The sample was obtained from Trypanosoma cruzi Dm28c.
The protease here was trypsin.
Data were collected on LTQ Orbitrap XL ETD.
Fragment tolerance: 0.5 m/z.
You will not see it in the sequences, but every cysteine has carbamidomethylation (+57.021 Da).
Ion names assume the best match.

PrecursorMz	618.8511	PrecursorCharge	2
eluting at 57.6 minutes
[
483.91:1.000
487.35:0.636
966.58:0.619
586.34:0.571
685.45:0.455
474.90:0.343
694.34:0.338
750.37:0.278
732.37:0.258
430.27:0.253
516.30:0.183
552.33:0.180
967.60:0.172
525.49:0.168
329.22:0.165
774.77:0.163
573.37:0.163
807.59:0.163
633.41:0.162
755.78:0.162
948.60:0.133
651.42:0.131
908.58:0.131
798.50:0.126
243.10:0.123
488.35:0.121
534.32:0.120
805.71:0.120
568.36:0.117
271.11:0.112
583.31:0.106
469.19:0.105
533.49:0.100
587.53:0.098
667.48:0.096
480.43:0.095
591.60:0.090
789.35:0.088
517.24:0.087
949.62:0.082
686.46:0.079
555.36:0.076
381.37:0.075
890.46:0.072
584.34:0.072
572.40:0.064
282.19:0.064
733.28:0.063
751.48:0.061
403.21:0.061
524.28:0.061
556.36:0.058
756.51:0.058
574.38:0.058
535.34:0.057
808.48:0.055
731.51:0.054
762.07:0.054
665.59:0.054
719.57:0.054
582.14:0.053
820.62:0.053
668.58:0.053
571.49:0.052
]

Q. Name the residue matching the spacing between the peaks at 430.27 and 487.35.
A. Gap of 57.08 observed, consistent with residue mass 57.02 for glycine (G).

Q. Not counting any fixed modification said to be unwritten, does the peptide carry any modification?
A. Yep: acetylation on the N-terminus.

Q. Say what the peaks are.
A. 329.22 [y_3+ +PGR], 430.27 [y_4+ +T], 487.35 [y_5+ +G], 586.34 [y_6+ +V], 685.45 [y_7+ +V], 798.50 [y_8+ +I], 966.58 [y_10+ +PA], 483.91 [y_10++], 533.49 [y_11++ +V], 271.11 [b_2+ +(+42.01)-EV], 552.33 [b_5+ +PAI], 651.42 [b_6+ +V], 750.37 [b_7+ +V], 807.59 [b_8+ +G], 908.58 [b_9+ +T], 568.36 [y_6-H2O+], 948.60 [y_10-H2O+], 474.90 [y_10-H2O++], 534.32 [b_5-H2O+], 633.41 [b_6-H2O+], 732.37 [b_7-H2O+], 890.46 [b_9-H2O+], 243.10 [a_2+], 488.35 [y_5+ isotope], 587.53 [y_6+ isotope], 686.46 [y_7+ isotope], 733.28 [b_7-H2O+ isotope], 751.48 [b_7+ isotope], 808.48 [b_8+ isotope], 949.62 [y_10-H2O+ isotope], 967.60 [y_10+ isotope]

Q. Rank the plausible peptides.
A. (+42.01)-EVPAIVVGTPGR (85%)

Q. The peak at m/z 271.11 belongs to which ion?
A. m/z 271.11, ion b_2+, the first 2 residues (EV), charge 1+.

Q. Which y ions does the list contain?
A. y3, y4, y5, y6, y7, y8, y10 and y11.